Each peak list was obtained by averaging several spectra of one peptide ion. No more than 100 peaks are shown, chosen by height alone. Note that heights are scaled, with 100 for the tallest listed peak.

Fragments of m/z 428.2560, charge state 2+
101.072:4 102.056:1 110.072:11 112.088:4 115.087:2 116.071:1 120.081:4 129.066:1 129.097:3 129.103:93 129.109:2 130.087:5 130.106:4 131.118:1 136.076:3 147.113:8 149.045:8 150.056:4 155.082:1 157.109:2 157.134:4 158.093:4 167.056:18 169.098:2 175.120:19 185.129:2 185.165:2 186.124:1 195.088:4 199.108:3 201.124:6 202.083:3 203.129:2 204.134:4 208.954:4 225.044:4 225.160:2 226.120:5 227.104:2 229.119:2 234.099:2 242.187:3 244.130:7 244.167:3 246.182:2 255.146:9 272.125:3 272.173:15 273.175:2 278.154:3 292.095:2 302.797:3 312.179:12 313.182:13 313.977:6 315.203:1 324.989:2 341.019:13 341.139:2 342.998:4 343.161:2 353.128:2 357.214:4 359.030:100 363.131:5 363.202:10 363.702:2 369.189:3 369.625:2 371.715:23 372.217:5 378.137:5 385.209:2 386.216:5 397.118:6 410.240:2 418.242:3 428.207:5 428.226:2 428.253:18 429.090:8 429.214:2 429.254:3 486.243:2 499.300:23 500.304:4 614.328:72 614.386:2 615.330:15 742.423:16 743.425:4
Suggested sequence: IKDINPR - 0.99
Mods: none; Chemical formula: C37H66N12O11; Calculated monoisotopic mass: 854.4974 Da; Share of listed intensity explained: 37%; Residues whose order the peaks leave open: none
Matched peaks: {"112.088": "Imm-R-NH3", "157.109": "y1-H2O", "158.093": "y1-NH3", "175.120": "y1", "225.160": "b2-NH3", "242.187": "b2", "255.146": "y2-NH3", "272.173": "y2", "273.175": "y2 iso1", "343.161": "internal-DIN", "357.214": "b3", "363.202": "y6-NH3++", "363.702": "y6-NH3++ iso1", "369.189": "y3-NH3", "371.715": "y6++", "372.217": "y6++ iso1", "386.216": "y3", "428.253": "p++", "499.300": "y4", "500.304": "y4 iso1", "614.328": "y5", "615.330": "y5 iso1", "742.423": "y6", "743.425": "y6 iso1"}

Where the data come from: The sample derives from Escherichia coli. The spectra were recorded with HCD fragmentation.